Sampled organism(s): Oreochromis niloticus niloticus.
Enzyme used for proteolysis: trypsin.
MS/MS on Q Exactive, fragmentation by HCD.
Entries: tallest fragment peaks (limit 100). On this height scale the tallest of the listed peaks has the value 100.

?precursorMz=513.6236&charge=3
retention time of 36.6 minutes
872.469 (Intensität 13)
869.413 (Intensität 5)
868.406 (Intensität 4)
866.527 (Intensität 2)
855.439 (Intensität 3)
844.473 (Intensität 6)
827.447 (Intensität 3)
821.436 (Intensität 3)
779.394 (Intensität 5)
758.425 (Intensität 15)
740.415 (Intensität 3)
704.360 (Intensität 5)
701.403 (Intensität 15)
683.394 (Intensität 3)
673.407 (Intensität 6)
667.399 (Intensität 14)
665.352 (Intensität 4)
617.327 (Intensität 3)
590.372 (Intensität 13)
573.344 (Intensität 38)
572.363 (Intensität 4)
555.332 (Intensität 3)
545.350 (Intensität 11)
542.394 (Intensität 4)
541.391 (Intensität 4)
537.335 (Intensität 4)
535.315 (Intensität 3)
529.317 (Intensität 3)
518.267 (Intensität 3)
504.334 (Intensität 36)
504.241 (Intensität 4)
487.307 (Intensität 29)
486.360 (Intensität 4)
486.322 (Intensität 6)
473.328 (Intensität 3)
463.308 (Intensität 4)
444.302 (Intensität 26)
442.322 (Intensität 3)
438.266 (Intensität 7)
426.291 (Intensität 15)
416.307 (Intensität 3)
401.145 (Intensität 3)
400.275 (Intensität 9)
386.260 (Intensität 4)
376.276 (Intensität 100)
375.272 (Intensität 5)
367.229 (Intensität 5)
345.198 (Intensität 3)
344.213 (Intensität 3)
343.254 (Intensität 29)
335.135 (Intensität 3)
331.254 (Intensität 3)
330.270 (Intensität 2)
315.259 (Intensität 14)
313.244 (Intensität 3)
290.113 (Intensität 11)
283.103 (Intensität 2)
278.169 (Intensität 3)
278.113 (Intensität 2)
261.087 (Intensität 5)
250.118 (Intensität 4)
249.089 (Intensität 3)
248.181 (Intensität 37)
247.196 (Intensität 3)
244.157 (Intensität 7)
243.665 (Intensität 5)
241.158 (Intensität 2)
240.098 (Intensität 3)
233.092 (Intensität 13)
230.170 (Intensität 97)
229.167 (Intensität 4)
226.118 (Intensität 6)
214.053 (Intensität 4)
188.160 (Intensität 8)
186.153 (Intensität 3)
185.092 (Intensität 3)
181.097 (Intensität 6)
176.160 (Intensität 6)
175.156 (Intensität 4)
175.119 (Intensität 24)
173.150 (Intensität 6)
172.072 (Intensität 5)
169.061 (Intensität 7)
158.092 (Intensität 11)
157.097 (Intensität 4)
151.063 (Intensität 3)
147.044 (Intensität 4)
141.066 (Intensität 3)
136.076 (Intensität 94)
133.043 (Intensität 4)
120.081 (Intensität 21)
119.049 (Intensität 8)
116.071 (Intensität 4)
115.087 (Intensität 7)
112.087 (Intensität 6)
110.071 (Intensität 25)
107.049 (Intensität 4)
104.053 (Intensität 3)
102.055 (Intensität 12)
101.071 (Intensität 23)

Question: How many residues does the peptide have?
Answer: Its length is 9 residues.

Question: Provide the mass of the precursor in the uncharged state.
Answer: 1537.849 Da, from (m/z − 1.00728) × 3.

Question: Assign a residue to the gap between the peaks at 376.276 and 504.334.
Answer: The gap is 128.058, which matches glutamine (Q), residue mass 128.059.

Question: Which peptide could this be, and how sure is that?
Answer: [+229.1629]-LTEQGNYQK[+229.1629]
Estimated confidence: 99%
Other contenders: none

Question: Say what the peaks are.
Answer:
376.276: y1
230.170: whole tag
136.076: imm Y
573.344: b3
504.334: y2
343.254: b1
487.307: y2-NH3
444.302: b2
101.071: imm Q
758.425: b5
426.291: b2-H2O
701.403: b4
667.399: y3
315.259: a1
872.469: b6
102.055: imm E
545.350: a3
244.157: y2-NH3^2+
673.407: a4
486.322: y2-H2O
844.473: a6
172.072: GN internal
250.118: NY-CO internal
821.436: y5-NH3
416.307: a2
335.135: GNY internal
555.332: b3-H2O
855.439: b6-NH3
683.394: b4-H2O
740.415: b5-H2O
278.113: NY internal

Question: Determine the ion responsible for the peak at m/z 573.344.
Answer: The peak at m/z 573.344 comes from b3, that is, the first 3 residues (LTE), charge 1+.